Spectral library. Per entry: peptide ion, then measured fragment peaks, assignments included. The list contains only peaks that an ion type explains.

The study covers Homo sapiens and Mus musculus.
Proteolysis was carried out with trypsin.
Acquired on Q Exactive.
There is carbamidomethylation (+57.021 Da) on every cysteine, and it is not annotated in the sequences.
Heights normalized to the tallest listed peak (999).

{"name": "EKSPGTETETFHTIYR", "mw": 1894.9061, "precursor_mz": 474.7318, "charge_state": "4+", "msms": {"102.055": [999, "a1"], "110.071": [969, "imm. H"], "120.081": [809, "imm. F"], "136.075": [880, "imm. Y"], "157.097": [238, "int. SP-CO"], "175.119": [562, "y1"], "185.092": [299, "int. SP"], "197.128": [99, "int. TI-H2O"], "203.103": [361, "int. TE-CO"], "213.086": [506, "int. TE-H2O"], "215.139": [167, "int. TI"], "231.097": [252, "int. TE"], "240.133": [409, "b2-H2O"], "327.166": [329, "b3-H2O"], "336.183": [229, "y5-H2O^2+"], "338.182": [287, "y2"], "345.188": [355, "y5^2+"], "451.264": [233, "y3"], "460.240": [218, "y7-H2O^2+"], "469.245": [256, "y7^2+"], "481.240": [251, "b5-H2O"], "524.763": [268, "y8-H2O^2+"], "552.312": [956, "y4"], "575.283": [161, "y9-H2O^2+"], "582.286": [192, "b6-H2O"], "584.291": [310, "y9^2+"], "639.804": [339, "y10-H2O^2+"], "689.370": [497, "y5"], "836.435": [241, "y6"], "937.489": [306, "y7"]}}
Match confidence: 99%

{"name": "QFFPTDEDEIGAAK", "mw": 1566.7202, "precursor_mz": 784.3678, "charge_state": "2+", "msms": {"102.055": [104, "imm. E"], "120.081": [999, "imm. F"], "129.102": [454, "y1-H2O"], "130.086": [79, "y1-NH3"], "147.112": [376, "y1"], "171.112": [109, "int. IG"], "201.123": [95, "y2-NH3"], "218.148": [102, "y2"], "248.138": [404, "a2"], "258.123": [298, "b2-H2O"], "259.107": [107, "b2-NH3"], "276.133": [478, "b2"], "405.191": [223, "b3-H2O"], "423.202": [360, "b3"], "459.292": [105, "y5"], "573.265": [416, "y11^2+"], "832.393": [100, "y8"], "947.429": [98, "y9"], "1048.472": [238, "y10"], "1145.530": [755, "y11"]}}
Match confidence: 99%

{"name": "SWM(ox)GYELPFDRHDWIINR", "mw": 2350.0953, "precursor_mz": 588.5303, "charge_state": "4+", "msms": {"102.055": [144, "imm. E"], "110.071": [160, "imm. H"], "120.081": [564, "imm. F"], "136.075": [444, "imm. Y"], "159.091": [225, "imm. W"], "175.119": [235, "y1"], "193.097": [162, "int. GY-CO"], "205.064": [108, "int. M(ox)G"], "221.091": [121, "int. GY"], "228.134": [57, "int. IN"], "246.123": [408, "a2"], "274.118": [220, "b2"], "350.133": [94, "int. GYE"], "368.126": [105, "int. M(ox)GY"], "402.245": [145, "y3"], "490.252": [202, "y11^3+"], "497.169": [65, "int. M(ox)GYE"], "515.327": [106, "y4"], "555.301": [146, "y8^2+"], "612.813": [74, "y9^2+"], "686.347": [199, "y10^2+"], "701.410": [220, "y5"], "725.869": [47, "y11-H2O^2+"], "726.363": [143, "y11-NH3^2+"], "734.873": [999, "y11^2+"], "768.343": [127, "b12^2+"], "791.418": [134, "y12^2+"], "855.938": [173, "y13^2+"]}}
Match confidence: 99%